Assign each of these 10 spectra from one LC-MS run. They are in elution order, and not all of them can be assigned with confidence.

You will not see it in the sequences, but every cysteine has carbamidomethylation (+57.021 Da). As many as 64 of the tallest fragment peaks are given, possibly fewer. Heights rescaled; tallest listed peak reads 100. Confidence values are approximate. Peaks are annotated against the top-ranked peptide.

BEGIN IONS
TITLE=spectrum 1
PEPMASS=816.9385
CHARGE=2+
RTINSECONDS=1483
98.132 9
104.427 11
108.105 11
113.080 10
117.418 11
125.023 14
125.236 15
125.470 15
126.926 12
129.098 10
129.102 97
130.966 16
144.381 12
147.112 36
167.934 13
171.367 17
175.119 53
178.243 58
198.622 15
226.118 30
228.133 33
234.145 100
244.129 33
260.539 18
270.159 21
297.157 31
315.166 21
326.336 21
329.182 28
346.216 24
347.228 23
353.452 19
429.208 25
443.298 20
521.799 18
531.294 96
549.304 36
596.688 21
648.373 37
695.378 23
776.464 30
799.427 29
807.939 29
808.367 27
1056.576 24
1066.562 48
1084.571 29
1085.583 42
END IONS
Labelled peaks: y1-H2O+ at 129.102, y1+ at 147.112, b2-H2O+ at 226.118, y2+ at 234.145, b2+ at 244.129, b3-H2O+ at 297.157, b3+ at 315.166, y3+ at 347.228, b4+ at 429.208, y4-H2O+ at 531.294, y4+ at 549.304, y5+ at 648.373, y12++ at 695.378, y6+ at 776.464, p-H2O++ at 807.939, a10+ at 1056.576, b10-H2O+ at 1066.562, b10+ at 1084.571
Best hit: DKANTNNVKVW(+15.99)ISK
Conf.: 90%
Could also be: nothing close

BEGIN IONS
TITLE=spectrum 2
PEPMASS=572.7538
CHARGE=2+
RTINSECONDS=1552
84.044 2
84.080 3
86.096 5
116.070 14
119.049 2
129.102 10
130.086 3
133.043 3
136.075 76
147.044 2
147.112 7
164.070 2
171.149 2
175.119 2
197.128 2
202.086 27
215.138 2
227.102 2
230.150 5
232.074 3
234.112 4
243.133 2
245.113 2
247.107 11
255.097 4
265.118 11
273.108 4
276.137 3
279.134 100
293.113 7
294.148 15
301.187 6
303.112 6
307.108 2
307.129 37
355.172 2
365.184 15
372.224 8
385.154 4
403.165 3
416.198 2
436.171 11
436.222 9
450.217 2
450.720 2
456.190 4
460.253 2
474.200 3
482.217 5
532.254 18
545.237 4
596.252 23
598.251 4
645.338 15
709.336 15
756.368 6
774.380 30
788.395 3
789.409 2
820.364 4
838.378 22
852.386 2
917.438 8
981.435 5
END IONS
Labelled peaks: immonium E-H2O at 84.044, immonium K-NH3 at 84.080, immonium L/I at 86.096, y1-H2O+ at 129.102, y1-NH3+ at 130.086, immonium C(cam) at 133.043, immonium Y at 136.075, y1+ at 147.112, EI-CO internal at 215.138, y2-CH4SO+ at 230.150, CA internal at 232.074, EI internal at 243.133, E(+14.02)E-CO internal at 245.113, E(+14.02)E-H2O internal at 255.097, E(+14.02)E internal at 273.108, y2-H2O+ at 276.137, a2+ at 279.134, y2+ at 294.148, y3-CH4SO+ at 301.187, CAA internal at 303.112, b2+ at 307.129, y6++ at 355.172, y3+ at 365.184, y4-CH4SO+ at 372.224, EIC-H2O internal at 385.154, EIC internal at 403.165, ICAA internal at 416.198, b3+ at 436.171, y4+ at 436.222, EICA internal at 474.200, y8-H2O++ at 482.217, y5-CH4SO+ at 532.254, y5+ at 596.252, y6-CH4SO+ at 645.338, y6+ at 709.336, y7-CH4SO+ at 774.380, y7-H2O+ at 820.364, y7+ at 838.378, y8-CH4SO+ at 917.438, y8+ at 981.435
Best hit: YE(+14.02)EICAAM(+15.99)K
Conf.: 90%
Could also be: nothing close

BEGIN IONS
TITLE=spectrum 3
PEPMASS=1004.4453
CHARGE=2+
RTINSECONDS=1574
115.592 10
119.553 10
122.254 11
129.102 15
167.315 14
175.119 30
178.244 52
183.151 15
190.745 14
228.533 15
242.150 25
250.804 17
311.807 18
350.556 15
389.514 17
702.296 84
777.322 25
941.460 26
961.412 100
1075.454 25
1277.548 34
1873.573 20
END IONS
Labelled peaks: y1+ at 175.119, b3+ at 242.150, y5-H2O+ at 702.296, y6+ at 777.322, y8+ at 961.412, y9+ at 1075.454, y11+ at 1277.548
Best hit: GAIVDM(+15.99)QTTNPSGW(+15.99)NNDR
Conf.: 35%
Could also be: nothing close

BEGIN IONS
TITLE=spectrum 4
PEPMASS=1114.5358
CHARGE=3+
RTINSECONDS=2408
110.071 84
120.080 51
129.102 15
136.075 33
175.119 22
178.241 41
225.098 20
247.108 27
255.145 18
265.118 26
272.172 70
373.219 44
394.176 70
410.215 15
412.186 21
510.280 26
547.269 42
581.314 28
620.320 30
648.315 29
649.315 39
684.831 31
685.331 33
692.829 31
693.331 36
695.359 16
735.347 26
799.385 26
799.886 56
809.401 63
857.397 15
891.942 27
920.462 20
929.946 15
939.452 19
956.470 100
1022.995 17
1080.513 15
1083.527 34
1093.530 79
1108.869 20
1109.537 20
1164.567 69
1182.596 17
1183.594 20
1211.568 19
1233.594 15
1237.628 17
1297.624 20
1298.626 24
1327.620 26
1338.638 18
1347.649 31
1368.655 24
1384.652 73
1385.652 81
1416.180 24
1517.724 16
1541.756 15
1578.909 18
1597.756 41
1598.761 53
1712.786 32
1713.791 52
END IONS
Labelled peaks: immonium H at 110.071, immonium F at 120.080, immonium Y at 136.075, y1+ at 175.119, HS internal at 225.098, b2-H2O+ at 247.108, y2-NH3+ at 255.145, b2+ at 265.118, y2+ at 272.172, y3+ at 373.219, b3-H2O+ at 394.176, b3+ at 412.186, y4+ at 510.280, y9++ at 547.269, y5+ at 581.314, a5+ at 620.320, b5+ at 648.315, y6+ at 695.359, b6+ at 735.347, y14++ at 799.886, y7+ at 809.401, y8-NH3+ at 939.452, y8+ at 956.470, y9+ at 1093.530, y24-H2O++ at 1338.638, y24++ at 1347.649, y25++ at 1416.180, y14+ at 1598.761
Best hit: YTFVHSKYVDAFIDGGVGYT(+27.99)HFNNAHTPR
Conf.: 40%
Could also be: YTFVHSK(+27.99)YVDAFIDGGVGYTHFNNAHTPR (35%)
The fragments leave the site open.

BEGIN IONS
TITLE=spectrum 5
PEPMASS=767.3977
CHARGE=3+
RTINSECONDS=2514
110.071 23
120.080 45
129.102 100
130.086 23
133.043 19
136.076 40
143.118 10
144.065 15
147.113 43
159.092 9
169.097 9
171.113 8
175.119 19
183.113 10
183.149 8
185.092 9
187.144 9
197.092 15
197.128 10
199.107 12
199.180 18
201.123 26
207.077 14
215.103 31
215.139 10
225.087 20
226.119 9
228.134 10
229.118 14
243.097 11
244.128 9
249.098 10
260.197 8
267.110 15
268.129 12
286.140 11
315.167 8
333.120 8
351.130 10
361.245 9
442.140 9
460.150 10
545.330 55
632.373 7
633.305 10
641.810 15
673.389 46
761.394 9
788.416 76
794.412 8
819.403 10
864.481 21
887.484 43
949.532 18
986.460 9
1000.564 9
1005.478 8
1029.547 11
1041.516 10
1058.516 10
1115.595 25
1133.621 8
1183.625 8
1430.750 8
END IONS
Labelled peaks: y1-H2O+ at 129.102, y1-NH3+ at 130.086, immonium C(cam) at 133.043, GL-CO internal at 143.118, a1+ at 144.065, y1+ at 147.113, AP internal at 169.097, GL internal at 171.113, PS internal at 185.092, TI-CO internal at 187.144, TI-H2O internal at 197.128, DL-CO internal at 201.123, a2+ at 215.103, TI internal at 215.139, b2-H2O+ at 225.087, GAP internal at 226.119, GLG internal at 228.134, DL internal at 229.118, b2+ at 243.097, KD internal at 244.128, y2+ at 260.197, PST-H2O internal at 268.129, PST internal at 286.140, KDA internal at 315.167, y3+ at 361.245, b4-H2O+ at 442.140, b4+ at 460.150, y5+ at 545.330, b12-H2O++ at 641.810, y7+ at 673.389, p-H2O+++ at 761.394, y8+ at 788.416, y17++ at 864.481, y9+ at 887.484, y19++ at 949.532, b9+ at 986.460, y10+ at 1000.564, y20++ at 1029.547, y11+ at 1115.595
Best hit: (+42.01)-EACGLGLKDAKDLVDGAPSTIK
Conf.: 80%
Could also be: nothing close

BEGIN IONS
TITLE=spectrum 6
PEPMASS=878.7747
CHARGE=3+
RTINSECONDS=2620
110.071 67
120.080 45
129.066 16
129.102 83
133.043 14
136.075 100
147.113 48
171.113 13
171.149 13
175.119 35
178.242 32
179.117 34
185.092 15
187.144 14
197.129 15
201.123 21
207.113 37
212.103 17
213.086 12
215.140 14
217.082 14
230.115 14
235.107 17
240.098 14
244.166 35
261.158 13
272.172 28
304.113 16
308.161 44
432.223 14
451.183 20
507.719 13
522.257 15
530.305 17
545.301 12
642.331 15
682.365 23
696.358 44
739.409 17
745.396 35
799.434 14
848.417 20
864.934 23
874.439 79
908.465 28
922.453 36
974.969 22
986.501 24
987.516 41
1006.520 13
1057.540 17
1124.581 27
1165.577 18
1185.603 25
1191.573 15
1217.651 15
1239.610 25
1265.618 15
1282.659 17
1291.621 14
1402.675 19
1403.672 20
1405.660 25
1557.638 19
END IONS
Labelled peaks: immonium H at 110.071, immonium F at 120.080, immonium Y at 136.075, y1+ at 175.119, a2+ at 207.113, TD internal at 217.082, b2+ at 235.107, STD internal at 304.113, a3+ at 308.161, b4+ at 451.183, y4+ at 530.305, y6+ at 745.396, y14++ at 864.934, y7+ at 874.439, y15++ at 922.453, y16++ at 986.501, y8+ at 987.516, y9+ at 1124.581, y10+ at 1239.610, y11+ at 1402.675, y11+ M+1 at 1403.672
Best hit: FSTDVIKN(+0.98)NVLYDHIESQIQNR
Conf.: 80%
Could also be: FSTDVIKNN(+0.98)VLYDHIESQIQNR (10%)

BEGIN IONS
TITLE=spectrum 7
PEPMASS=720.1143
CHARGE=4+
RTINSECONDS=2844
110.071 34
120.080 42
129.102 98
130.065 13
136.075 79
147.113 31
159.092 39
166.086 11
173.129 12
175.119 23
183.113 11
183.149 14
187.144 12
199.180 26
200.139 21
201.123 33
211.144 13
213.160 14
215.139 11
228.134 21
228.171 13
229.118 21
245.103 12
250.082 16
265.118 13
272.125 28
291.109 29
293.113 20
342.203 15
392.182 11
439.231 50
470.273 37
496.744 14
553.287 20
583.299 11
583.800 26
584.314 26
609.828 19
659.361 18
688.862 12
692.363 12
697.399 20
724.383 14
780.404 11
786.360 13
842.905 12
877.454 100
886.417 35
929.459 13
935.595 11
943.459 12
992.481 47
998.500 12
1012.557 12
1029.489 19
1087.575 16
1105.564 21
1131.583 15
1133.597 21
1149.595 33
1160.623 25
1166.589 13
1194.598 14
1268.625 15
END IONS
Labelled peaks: immonium F at 120.080, immonium Y at 136.075, immonium W at 159.092, y1+ at 175.119, b2-NH3+ at 211.144, b2+ at 228.171, EVL internal at 342.203, YEV internal at 392.182, y7++ at 439.231, y8++ at 496.744, y9++ at 553.287, y10++ at 609.828, y11++ at 659.361, y6+ at 780.404, y7+ at 877.454, y8+ at 992.481, y9+ at 1105.564, b11+ at 1268.625
Best hit: VKPLVDEN(+0.98)GWEYEVLLDPNSEFKR
Conf.: 75%
Could also be: nothing close

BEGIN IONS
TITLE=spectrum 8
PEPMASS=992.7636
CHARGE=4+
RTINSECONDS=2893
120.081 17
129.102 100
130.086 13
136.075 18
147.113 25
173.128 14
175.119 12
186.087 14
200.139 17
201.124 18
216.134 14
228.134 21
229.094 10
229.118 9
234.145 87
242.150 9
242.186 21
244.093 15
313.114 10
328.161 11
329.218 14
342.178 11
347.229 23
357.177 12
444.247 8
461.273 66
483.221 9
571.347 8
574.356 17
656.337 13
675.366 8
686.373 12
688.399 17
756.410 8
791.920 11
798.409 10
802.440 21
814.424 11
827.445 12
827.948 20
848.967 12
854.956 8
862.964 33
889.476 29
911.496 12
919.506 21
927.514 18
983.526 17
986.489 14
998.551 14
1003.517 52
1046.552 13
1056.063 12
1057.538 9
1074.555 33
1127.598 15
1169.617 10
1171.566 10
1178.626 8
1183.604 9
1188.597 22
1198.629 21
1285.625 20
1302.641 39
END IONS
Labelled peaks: y1-H2O+ at 129.102, y1-NH3+ at 130.086, y1+ at 147.113, SL-CO internal at 173.128, AN internal at 186.087, AK internal at 200.139, SL internal at 201.124, y2-H2O+ at 216.134, LN internal at 228.134, NN internal at 229.094, LD internal at 229.118, y2+ at 234.145, QL internal at 242.150, b2+ at 242.186, DQ internal at 244.093, ANAA internal at 328.161, b3+ at 329.218, LNN internal at 342.178, y3+ at 347.229, DQL internal at 357.177, y4-NH3+ at 444.247, y4+ at 461.273, b5+ at 571.347, y5+ at 574.356, b6+ at 686.373, y6+ at 688.399, b14++ at 756.410, b15++ at 791.920, y7+ at 802.440, b7+ at 814.424, b16++ at 827.445, b16++ M+1 at 827.948, b17++ at 862.964, y8+ at 889.476, b18++ at 919.506, b8+ at 927.514, b19++ at 983.526, y9-NH3+ at 986.489, b9+ at 998.551, y9+ at 1003.517, b21-H2O++ at 1046.552, y10+ at 1074.555, b10+ at 1127.598, b23++ at 1169.617, y11-NH3+ at 1171.566, y11+ at 1188.597, b11+ at 1198.629, y12-NH3+ at 1285.625, y12+ at 1302.641
Best hit: IKSLEDQLAQ(+0.98)AKANAAALQGSLDQSLNNANSNNINISK
Conf.: 98%
Could also be: nothing close

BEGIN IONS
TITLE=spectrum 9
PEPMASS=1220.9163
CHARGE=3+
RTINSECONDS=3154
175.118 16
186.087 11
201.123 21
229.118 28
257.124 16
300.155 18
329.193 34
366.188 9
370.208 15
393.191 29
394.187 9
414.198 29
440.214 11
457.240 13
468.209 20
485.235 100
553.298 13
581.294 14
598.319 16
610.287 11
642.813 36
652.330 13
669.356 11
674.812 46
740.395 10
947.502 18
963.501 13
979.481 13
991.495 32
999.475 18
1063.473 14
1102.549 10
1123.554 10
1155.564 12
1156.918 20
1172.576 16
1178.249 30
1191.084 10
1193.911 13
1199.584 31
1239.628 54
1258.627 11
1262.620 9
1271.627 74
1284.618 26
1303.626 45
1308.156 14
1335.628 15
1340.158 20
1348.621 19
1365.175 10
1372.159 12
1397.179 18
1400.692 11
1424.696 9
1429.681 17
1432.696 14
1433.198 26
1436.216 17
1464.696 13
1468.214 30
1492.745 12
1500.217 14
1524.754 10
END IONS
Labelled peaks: y1+ at 175.118, AN internal at 186.087, a2+ at 201.123, b2+ at 229.118, ANA internal at 257.124, b3+ at 300.155, y3-CH4SO+ at 329.193, IANA internal at 370.208, y3+ at 393.191, b4+ at 414.198, a5+ at 457.240, b5-NH3+ at 468.209, b5+ at 485.235, b6-NH3+ at 581.294, b6+ at 598.319, y10++ at 610.287, y11-CH4SO++ at 642.813, b7-NH3+ at 652.330, b7+ at 669.356, y11++ at 674.812, b8+ at 740.395, a10+ at 963.501, b10+ at 991.495, y9-CH4SO+ at 999.475, y9+ at 1063.473, b12-H2O+ at 1199.584, y11-CH4SO+ at 1284.618, y22-CH4SO++ at 1303.626, y22++ at 1335.628, y11+ at 1348.621, b26-H2O++ at 1468.214
Best hit: DIANAIAANHPEAYLMM(+31.99)LLIDERPEEVTDM(+15.99)AR
Conf.: 20%
Could also be: DIANAIAANHPEAYLM(+31.99)MLLIDERPEEVTDM(+15.99)AR (20%)
The fragments leave the site open.

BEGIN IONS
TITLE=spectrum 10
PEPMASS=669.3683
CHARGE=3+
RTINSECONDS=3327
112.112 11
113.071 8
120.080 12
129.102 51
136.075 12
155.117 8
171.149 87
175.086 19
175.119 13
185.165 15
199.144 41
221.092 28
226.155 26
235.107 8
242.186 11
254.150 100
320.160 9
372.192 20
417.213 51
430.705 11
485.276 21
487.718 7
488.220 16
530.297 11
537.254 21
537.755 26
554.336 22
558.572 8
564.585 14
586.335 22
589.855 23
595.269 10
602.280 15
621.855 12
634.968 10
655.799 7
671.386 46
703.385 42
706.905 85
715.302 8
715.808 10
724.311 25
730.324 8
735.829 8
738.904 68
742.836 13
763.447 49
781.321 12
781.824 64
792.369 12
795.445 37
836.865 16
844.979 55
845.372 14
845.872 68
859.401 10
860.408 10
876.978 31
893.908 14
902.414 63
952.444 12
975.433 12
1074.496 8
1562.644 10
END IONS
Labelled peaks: a1+ at 112.112, immonium Y at 136.075, y1+ at 175.119, a2+ at 226.155, b2+ at 254.150, b3+ at 417.213, b4+ at 530.297, y10-CH4SO++ at 554.336, y10++ at 586.335, y11-CH4SO++ at 589.855, y11++ at 621.855, y12-CH4SO++ at 671.386, y12++ at 703.385, y13-CH4SO++ at 706.905, y13++ at 738.904, y14-CH4SO++ at 763.447, y14++ at 795.445, y15-CH4SO++ at 844.979, y15++ at 876.978
Best hit: (+26.02)-INYLAYAPEIAAVM(+15.99)LRR
Conf.: 35%
Could also be: nothing close

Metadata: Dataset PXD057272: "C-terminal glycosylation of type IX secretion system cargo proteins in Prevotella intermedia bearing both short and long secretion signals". Sample: Prevotella intermedia ATCC 25611 = DSM 20706. Recorded for this sample: strain: ATCC 25611; medium: brain-heart infusion and tryptic soy broth with hemin, vitamin K and cysteine; time: 24 h growth. The digest was prepared with trypsin. Data were collected on Orbitrap Fusion Lumos.